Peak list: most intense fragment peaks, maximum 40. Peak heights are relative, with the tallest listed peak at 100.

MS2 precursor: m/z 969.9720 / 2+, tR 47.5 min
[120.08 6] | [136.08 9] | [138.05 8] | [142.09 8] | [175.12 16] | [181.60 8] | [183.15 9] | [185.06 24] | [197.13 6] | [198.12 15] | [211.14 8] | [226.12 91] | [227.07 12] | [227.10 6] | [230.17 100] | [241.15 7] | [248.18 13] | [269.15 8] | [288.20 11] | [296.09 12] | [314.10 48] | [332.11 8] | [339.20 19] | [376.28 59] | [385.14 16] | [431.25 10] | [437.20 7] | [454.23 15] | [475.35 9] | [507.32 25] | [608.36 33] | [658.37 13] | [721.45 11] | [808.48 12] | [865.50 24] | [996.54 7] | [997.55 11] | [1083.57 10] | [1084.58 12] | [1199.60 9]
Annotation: y1 at 376.28, y2 at 507.32, y3 at 608.36, y4 at 721.45, y5 at 808.48, y6 at 865.50, y7 at 996.54, y8 at 1083.57, b3 at 332.11, b2-H2O at 227.07, b3-H2O at 314.10, b4-H2O at 385.14, int(PQL) at 339.20, int(PQLD) at 454.23, cleaved tag at 230.17, y8 iso1 at 1084.58
ID: (+42.01)-SDSAPQLDSMGSLTMK(+229.16) (confident)
PTMs: acetylation on the N-terminus and a TMT 6/10/11-plex tag on K16
Calculated mass: 1937.9277 Da
Mass error: +0.9 ppm
Intensity explained: 56%
Protein match: E3 ubiquitin-protein ligase (Itch, A0A0G2K9T1)
Protein positions: 2-17

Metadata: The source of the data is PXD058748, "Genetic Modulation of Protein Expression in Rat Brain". The analysed material came from Rattus norvegicus. The digestion used trypsin. Acquired on Orbitrap Fusion with HCD.